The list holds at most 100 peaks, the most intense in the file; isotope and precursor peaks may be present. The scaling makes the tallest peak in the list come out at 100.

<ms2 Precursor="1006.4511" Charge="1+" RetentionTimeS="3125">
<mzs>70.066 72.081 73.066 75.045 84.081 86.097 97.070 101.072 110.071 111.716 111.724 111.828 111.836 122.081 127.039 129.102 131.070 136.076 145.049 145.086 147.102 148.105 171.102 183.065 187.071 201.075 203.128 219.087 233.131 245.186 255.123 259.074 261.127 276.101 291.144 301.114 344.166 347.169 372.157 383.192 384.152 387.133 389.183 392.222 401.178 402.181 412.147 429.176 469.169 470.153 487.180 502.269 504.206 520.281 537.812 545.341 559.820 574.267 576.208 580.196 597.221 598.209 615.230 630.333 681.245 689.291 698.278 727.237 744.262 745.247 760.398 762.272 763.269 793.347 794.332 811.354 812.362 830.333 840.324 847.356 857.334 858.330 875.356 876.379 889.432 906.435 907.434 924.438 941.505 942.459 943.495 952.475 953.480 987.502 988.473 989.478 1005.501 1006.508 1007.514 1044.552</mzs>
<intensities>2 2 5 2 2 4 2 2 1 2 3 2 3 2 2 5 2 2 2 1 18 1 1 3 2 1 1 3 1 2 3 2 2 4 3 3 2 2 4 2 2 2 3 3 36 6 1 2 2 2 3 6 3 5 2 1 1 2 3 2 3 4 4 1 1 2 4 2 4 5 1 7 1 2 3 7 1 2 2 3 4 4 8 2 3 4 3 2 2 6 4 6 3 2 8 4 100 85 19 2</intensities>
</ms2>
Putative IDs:
- GEDGQQM[Oxidation]IL - secure
Mods: oxidation on M7 | Formula: C40H67N11O17S | Calculated monoisotopic mass: 1005.4437 Da | Error: +0.1 ppm | Explained intensity: 18% | Bonds covered: 5 of 8 | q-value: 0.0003 | Protein match: Rotatin (RTTN, Q86VV8) | Protein positions: 2088-2096 | Observed mass: 1005.444 Da | Stretches of unproven order: G1-E2, D3-Q5
Ions assigned: 86.097 = imm(L/I); 101.072 = imm(Q); 187.071 = b2; 245.186 = y2; 301.114 = internal DGQ; 389.183 = internal QM[Oxidation]I; 392.222 = y3; 429.176 = internal DGQQ; 469.169 = b5-18; 470.153 = b5-17; 487.180 = b5; 502.269 = y4-18; 520.281 = y4; 597.221 = b6-18; 598.209 = b6-17; 615.230 = b6; 698.278 = b7-64; 744.262 = b7-18; 745.247 = b7-17; 762.272 = b7; 763.269 = b7 iso1; 811.354 = b8-64; 812.362 = b8-64 iso1; 847.356 = a8; 857.334 = b8-18; 858.330 = b8-17; 875.356 = b8

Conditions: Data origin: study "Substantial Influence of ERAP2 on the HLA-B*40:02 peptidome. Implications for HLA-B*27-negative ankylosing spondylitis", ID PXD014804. Sampled organism(s): Homo sapiens. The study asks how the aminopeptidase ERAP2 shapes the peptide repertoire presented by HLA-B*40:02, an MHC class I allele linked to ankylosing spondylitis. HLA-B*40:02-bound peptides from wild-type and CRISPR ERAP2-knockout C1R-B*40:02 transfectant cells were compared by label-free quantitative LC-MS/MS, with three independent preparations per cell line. Sample conditions: strain: HMy2.C1R transfected with HLA-B*40:02; material: B lymphoblastoid cells; extract: HLA class I-bound peptides (W6/32 immunoaffinity, acid elution). Which protease was used? None; the peptides were measured undigested. Instrument used: Q Exactive. Fragmentation used: HCD.